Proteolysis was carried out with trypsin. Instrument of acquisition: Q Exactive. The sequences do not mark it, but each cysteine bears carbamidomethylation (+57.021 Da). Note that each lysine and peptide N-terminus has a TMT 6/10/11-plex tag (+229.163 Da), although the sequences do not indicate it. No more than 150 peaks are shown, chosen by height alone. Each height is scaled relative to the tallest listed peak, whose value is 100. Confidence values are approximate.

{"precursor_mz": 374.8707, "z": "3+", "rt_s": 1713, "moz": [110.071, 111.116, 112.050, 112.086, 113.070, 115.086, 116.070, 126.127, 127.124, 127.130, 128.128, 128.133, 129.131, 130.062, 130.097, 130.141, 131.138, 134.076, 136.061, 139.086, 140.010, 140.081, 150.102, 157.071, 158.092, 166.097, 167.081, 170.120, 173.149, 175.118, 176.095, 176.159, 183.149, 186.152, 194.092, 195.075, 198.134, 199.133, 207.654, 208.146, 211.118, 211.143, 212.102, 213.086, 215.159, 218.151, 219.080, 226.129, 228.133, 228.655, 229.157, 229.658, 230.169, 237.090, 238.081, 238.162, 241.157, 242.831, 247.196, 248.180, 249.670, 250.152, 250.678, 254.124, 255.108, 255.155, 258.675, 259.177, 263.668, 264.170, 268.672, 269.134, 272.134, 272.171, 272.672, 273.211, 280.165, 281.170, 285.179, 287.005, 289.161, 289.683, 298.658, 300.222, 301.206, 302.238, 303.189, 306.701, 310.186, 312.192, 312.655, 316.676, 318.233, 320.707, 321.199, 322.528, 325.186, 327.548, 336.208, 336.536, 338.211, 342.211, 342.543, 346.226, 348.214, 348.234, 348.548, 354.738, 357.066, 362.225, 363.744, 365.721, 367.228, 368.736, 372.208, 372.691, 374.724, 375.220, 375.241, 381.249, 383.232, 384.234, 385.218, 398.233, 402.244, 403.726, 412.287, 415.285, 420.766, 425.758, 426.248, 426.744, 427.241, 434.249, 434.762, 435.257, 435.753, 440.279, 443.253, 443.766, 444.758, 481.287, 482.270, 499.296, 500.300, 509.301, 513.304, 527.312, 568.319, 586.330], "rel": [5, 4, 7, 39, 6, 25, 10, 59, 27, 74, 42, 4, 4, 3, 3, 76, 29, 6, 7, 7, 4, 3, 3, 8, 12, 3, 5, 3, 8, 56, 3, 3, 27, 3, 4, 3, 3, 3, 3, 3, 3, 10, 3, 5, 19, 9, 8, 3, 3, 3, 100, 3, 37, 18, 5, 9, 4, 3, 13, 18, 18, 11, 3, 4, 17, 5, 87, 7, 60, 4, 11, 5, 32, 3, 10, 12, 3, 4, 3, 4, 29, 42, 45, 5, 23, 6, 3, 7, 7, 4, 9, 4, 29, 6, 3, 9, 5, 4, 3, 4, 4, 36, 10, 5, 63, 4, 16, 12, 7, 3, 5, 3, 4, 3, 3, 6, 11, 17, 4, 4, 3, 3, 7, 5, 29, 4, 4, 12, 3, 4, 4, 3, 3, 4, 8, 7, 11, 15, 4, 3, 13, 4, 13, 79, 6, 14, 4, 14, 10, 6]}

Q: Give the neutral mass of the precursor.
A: 1121.590 Da, which is the difference m/z − 1.00728 multiplied by 3.

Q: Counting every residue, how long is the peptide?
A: A total of 7 residues.

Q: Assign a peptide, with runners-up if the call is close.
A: ARS[Phospho]PINR, 0.99

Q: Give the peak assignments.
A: 112.086 = imm. R-NH3; 126.127 = tag reporter; 127.124 = tag reporter; 127.130 = tag reporter; 128.128 = tag reporter; 128.133 = tag reporter; 129.131 = tag reporter; 130.141 = tag reporter; 131.138 = tag reporter; 158.092 = y1-NH3; 175.118 = y1; 229.157 = b2^2+; 229.658 = b2^2+ 13C; 230.169 = intact tag; 250.152 = y4^2+; 263.668 = b3-H3PO4^2+; 264.170 = b3-H3PO4^2+ 13C; 272.134 = y2-NH3; 273.211 = a1; 289.161 = y2; 301.206 = b1; 312.192 = b4-H3PO4^2+; 312.655 = b3^2+; 325.186 = internal PIN; 342.211 = parent-H3PO4^3+; 342.543 = parent-H3PO4^3+ 13C; 368.736 = b5-H3PO4^2+; 384.234 = y3-H2O; 385.218 = y3-NH3; 402.244 = y3; 425.758 = b6-H3PO4^2+; 440.279 = b2-NH3; 481.287 = y4-H2O; 482.270 = y4-NH3; 499.296 = y4; 500.300 = y4 13C; 568.319 = y5-H3PO4

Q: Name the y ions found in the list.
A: y1, y2, y3 and y4.